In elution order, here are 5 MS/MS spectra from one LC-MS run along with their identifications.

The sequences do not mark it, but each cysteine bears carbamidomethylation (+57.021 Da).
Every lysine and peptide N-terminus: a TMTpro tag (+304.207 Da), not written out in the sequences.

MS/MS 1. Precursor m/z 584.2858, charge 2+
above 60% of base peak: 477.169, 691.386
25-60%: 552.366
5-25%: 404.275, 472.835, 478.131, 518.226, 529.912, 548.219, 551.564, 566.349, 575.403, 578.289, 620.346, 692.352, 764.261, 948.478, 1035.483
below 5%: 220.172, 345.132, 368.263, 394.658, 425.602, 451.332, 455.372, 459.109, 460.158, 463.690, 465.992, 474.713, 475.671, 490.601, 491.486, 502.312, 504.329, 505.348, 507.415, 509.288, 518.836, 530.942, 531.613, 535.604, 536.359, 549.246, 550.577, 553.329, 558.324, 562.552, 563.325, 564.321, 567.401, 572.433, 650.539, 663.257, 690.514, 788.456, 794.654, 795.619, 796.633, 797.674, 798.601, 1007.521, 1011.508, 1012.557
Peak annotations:
477.169: y4
548.219: y5
663.257: y6
764.261: y7
404.275: b1
505.348: b2
620.346: b3
691.386: b4
788.456: b5
948.478: b6
1035.483: b7
460.158: y4-17
Top hit: VTDAPCSN (high, 99%)
Monoisotopic mass: 1166.5562 Da
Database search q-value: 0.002

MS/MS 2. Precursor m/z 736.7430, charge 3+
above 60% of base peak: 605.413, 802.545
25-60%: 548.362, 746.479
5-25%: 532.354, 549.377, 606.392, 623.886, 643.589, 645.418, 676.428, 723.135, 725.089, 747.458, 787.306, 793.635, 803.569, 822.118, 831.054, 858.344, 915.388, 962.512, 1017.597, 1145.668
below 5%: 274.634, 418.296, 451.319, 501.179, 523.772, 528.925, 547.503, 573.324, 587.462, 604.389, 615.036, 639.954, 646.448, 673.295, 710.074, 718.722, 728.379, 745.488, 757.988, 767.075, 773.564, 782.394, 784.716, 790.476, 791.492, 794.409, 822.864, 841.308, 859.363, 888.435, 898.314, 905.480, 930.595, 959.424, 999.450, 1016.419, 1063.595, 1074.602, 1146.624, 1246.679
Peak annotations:
451.319: y1
548.362: y2
605.413: y3
676.428: y4
790.476: y5
905.480: y6
962.512: y7
1063.595: y8
782.394: y14^2+
418.296: b1
532.354: b2
645.418: b3
746.479: b4
930.595: b6
1017.597: b7
1074.602: b8
1145.668: b9
1246.679: b10
523.772: y8-17^2+
791.492: y5 iso1
Top hit: LNITPSSGATGN[Deamidated]NAGPK (fairly high, 90%); else LNITPSSGATGNN[Deamidated]AGPK (very low, 10%)
Monoisotopic mass: 2207.2043 Da
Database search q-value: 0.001

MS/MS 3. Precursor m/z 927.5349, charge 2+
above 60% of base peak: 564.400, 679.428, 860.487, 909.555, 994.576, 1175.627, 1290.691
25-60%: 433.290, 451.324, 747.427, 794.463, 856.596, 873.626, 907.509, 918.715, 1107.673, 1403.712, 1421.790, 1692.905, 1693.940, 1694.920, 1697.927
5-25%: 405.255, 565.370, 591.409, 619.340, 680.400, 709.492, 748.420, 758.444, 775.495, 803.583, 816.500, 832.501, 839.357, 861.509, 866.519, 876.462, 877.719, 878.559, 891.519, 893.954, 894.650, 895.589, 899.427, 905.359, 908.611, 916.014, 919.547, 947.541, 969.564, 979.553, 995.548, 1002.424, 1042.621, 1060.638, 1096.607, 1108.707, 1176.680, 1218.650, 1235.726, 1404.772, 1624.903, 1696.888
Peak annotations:
451.324: y1
564.400: y2
679.428: y3
794.463: y4
907.509: y5
994.576: y6
1107.673: y7
1235.726: y8
1421.790: y9
433.290: b1
619.340: b2
747.427: b3
860.487: b4
947.541: b5
1060.638: b6
1175.627: b7
1290.691: b8
1403.712: b9
1218.650: y8-17
1404.772: y9-17
1042.621: b6-18
832.501: a4
919.547: a5
748.420: b3 iso1
Top hit: QWQLSLDDLK (high, 99%)
Monoisotopic mass: 1853.0544 Da
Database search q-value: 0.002

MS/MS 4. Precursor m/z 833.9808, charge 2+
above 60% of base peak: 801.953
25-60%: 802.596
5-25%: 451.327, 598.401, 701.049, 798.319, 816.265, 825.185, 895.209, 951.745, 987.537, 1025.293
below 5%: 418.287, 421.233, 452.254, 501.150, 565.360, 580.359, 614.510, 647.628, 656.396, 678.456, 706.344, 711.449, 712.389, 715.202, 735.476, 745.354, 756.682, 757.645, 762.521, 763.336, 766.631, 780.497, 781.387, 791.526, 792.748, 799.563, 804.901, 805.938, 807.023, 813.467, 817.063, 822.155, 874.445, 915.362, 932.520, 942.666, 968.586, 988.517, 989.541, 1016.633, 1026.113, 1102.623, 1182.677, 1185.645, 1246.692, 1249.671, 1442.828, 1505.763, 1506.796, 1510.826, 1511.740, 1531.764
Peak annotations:
932.520: y8
989.541: y9
1102.623: y10
1249.671: y11
418.287: b1
1246.692: b9
1185.645: y11-64
Top hit: LM[Oxidation]LGPSVLDVFR (fairly high, 90%)
Monoisotopic mass: 1665.9449 Da
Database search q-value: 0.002

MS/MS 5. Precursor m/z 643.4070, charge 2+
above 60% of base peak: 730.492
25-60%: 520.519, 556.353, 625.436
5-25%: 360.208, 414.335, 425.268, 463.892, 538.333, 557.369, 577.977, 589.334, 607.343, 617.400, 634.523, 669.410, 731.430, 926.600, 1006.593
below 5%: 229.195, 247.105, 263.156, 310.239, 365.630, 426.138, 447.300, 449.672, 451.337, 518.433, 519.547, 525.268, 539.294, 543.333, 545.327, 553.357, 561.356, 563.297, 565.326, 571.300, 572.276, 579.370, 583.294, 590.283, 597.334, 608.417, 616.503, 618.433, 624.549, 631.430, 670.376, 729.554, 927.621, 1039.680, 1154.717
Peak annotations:
360.208: y3
556.353: y5
669.410: y6
447.300: b2
617.400: b4
730.492: b5
926.600: b7
1039.680: b8
1154.717: b9
538.333: y5-18
Top hit: AAAVLPVLDL (high, 99%)
Monoisotopic mass: 1284.7978 Da
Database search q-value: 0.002

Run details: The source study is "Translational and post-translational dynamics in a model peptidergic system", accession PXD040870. Sample source (organism): Rattus norvegicus. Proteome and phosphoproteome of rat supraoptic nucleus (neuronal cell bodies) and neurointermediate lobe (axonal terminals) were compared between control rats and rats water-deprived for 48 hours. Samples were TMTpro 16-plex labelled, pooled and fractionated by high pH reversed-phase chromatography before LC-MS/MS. Conditions of this sample: strain: Sprague Dawley; material: supraoptic nucleus (neuronal cell bodies); group: treatments mixed within TMT plex: control and 48 h water deprivation; fraction: 13. Digest: trypsin. Mass spectrometer: Orbitrap Fusion Lumos. Fragmentation method: CID.